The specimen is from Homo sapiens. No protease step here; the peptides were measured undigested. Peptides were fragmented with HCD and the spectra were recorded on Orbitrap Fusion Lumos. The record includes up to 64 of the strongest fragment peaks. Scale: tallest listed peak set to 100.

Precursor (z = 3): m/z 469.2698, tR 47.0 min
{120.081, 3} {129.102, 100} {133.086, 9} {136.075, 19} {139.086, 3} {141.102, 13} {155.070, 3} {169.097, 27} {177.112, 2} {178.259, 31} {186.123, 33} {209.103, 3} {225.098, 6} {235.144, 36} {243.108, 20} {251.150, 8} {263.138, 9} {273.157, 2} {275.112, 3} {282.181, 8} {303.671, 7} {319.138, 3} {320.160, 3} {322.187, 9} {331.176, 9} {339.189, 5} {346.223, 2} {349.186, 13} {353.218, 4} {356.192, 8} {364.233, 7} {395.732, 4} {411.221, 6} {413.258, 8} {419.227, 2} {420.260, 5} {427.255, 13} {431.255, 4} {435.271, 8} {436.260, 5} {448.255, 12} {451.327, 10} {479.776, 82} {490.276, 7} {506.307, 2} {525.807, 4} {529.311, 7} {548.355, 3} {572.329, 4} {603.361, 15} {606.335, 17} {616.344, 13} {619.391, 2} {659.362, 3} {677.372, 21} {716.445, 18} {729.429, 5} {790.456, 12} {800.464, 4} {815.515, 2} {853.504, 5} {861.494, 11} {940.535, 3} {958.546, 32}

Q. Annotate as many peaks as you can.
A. 136.075 imm(Y); 169.097 b2-NH3; 186.123 b2; 209.103 int(AH); 225.098 y2-H2O; 235.144 y4++; 243.108 y2; 251.150 int(HL); 263.138 int(YV); 273.157 b5++; 282.181 int(PAI); 303.671 y5++; 322.187 int(IAH); 331.176 b3-H2O; 339.189 y6++; 349.186 b3; 353.218 int(PAIA); 356.192 y3; 364.233 int(HLI); 395.732 y7++; 420.260 a4; 431.255 y8++; 435.271 int(IAHL); 448.255 b4; 479.776 y9++; 490.276 int(PAIAH); 525.807 b10++; 529.311 y10++; 603.361 int(PAIAHL); 606.335 y5; 616.344 b6; 659.362 y6-H2O; 677.372 y6; 729.429 b7; 790.456 y7; 800.464 b8; 861.494 y8; 940.535 y9-H2O; 958.546 y9

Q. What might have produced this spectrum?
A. GKYVPAIAHLIHS
Assignment confidence: 0.99

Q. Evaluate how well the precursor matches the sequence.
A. From the calculated m/z, 469.2699, an error of -0.1 ppm follows.

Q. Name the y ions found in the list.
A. y2, y3, y4, y5, y6, y7, y8, y9 and y10.